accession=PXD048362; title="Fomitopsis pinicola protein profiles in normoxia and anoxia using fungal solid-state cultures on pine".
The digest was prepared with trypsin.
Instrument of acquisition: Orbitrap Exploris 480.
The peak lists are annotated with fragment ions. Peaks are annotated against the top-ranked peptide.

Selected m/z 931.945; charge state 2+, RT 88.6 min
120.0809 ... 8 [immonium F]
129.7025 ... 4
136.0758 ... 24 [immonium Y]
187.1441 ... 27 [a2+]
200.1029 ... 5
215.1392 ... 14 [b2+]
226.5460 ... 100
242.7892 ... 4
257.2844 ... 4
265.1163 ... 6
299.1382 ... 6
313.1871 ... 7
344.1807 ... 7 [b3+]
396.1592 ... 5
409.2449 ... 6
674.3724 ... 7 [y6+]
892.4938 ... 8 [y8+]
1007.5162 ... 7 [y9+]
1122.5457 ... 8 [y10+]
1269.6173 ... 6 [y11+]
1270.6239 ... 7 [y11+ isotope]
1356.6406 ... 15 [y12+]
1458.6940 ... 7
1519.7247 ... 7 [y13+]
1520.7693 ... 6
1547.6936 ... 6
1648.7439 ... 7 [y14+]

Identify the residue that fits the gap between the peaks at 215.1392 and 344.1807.
The step is 129.0415; glutamate (E) has residue mass 129.0426 and matches it.

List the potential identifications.
TIEYSFDDFAISQ[+0.9840]VAR 90%

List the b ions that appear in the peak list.
b2 and b3.

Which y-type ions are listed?
y6, y8, y9, y10, y11, y12, y13 and y14.

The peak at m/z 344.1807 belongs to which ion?
That peak, m/z 344.1807, is b3+: the first 3 residues (TIE), charge 1+.

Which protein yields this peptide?
Glycoside hydrolase family 92 protein (DAEQUDRAFT_680512, A0A165KNM1, Daedalea quercina), residues 225 to 240 (not unique: other genes encoding it, 1).